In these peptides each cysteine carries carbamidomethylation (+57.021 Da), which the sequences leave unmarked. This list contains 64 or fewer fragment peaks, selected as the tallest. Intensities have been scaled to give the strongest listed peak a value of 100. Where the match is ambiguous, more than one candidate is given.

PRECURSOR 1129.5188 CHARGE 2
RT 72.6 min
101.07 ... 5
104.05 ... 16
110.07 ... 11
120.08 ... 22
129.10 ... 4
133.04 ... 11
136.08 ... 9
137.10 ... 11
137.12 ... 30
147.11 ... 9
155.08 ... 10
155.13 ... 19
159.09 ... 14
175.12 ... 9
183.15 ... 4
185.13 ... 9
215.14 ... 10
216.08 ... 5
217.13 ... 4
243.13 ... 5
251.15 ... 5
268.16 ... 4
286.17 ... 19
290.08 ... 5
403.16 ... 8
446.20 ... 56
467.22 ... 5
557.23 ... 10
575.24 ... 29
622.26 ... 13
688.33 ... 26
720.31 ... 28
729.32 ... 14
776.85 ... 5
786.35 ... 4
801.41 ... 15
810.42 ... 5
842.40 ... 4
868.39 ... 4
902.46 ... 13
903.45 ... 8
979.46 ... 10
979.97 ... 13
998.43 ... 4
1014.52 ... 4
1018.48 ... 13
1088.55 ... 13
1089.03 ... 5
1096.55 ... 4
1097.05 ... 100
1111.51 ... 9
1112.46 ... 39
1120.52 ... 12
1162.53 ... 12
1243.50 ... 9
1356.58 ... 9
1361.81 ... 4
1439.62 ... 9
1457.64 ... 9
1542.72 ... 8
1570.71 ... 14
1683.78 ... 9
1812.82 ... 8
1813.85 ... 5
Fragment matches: {"155.13": "y1 +K[Label:13C(6)15N(2)]", "286.17": "y2 +M", "446.20": "y3 +C", "575.24": "y4 +E", "688.33": "y5 +L", "801.41": "y6 +L", "902.46": "y7 +T", "979.46": "y15++", "467.22": "b4", "868.39": "b7 +WSQ", "1112.46": "b9 +ED", "1243.50": "b10 +M", "622.26": "b10++", "1356.58": "b11 +L", "1457.64": "b12 +T", "729.32": "b12++", "1570.71": "b13 +L", "1683.78": "b14 +L", "842.40": "b14++", "1812.82": "b15 +E", "137.12": "y1-H2O", "268.16": "y2-H2O", "557.23": "y4-H2O", "1439.62": "b12-H2O", "720.31": "b12-H2O++", "776.85": "b13-H2O++", "1542.72": "a13", "1120.52": "parent-H2O++", "215.14": "internal LT", "243.13": "internal LE", "290.08": "internal EC", "403.16": "internal LEC", "101.07": "immonium Q", "104.05": "immonium M", "133.04": "immonium C(cam)", "159.09": "immonium W"}
Candidates:
- GQDR[Label:13C(6)15N(4)]WSQEDMLTLLECMK[Label:13C(6)15N(2)] (prob. 99%)
Error: -2.9 ppm
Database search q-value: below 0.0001
Organism: Homo sapiens
Order not fixed by the main ion series: G1-D3, W5-Q7, E8-D9

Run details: The biological material was derived from Homo sapiens. The sample: strain: HEK293T; material: nuclear extract pull-down; extract: mononucleosome pull-down, in-gel digest; bait: H2AK119ub1 mononucleosome and unmodified H2A mononucleosome mixed. Proteins were proteolysed with trypsin. The fragmentation method was HCD, and the measurements were made on Q Exactive.